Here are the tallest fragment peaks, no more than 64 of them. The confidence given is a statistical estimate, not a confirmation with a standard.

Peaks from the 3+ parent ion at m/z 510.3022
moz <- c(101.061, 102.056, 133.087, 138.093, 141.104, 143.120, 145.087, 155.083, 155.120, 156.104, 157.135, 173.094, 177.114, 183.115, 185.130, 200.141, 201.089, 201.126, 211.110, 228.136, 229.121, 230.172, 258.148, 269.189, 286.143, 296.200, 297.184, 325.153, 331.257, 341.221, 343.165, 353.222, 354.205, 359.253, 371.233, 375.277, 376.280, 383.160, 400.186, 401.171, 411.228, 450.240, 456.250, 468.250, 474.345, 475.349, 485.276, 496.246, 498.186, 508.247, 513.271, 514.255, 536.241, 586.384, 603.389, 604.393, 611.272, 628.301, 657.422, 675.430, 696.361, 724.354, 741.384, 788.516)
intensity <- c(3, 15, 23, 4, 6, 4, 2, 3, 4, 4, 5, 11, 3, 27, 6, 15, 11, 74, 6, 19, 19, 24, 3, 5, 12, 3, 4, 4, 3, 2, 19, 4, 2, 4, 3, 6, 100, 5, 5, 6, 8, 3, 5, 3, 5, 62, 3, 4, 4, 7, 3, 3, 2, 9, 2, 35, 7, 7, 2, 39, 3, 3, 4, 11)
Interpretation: DLNLDGIIAEVK(tmt)
Probability: 99%
Theoretical neutral mass: 1527.8711 Da; Cleavages seen: 9 of 11; Protein match: Keratin, type II cuticular Hb4 (Krt84, Q99M73); Order not fixed by the main ion series: D1-L2, D5-G6
Peak assignments: y1 = 376.280, y2 = 475.349, y3 = 604.393, y4 = 675.430, y5 = 788.516, b2 = 229.121, b3 = 343.165, b4 = 456.250, b6 = 628.301, b7 = 741.384, y1-NH3 = 359.253, y3-H2O = 586.384, y4-H2O = 657.422, b2-H2O = 211.110, b3-H2O = 325.153, b6-NH3 = 611.272, b7-NH3 = 724.354, a2 = 201.126, internal IA-CO = 157.135, internal AE-CO = 173.094, internal IA = 185.130, internal LN-CO = 200.141, internal AE = 201.089, internal LN = 228.136, internal LDG = 286.143, internal LNL = 341.221, internal NLDG = 400.186, imm. E = 102.056, tag ion = 230.172

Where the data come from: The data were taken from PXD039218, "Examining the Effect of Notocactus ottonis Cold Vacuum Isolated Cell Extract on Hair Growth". Skin proteins extracted, FASP trypsin digestion, TMT 10-plex labelling, basic pH reversed-phase stage-tip fractionation into 12 fractions, LC-MS/MS on Q Exactive. Conditions of this sample: organism: Mus musculus; material: skin; treatment: vehicle (propylene glycol, ethanol, water); time: 1 week; fraction: 4. Cleaved with trypsin. Fragmentation: HCD; instrument: Q Exactive.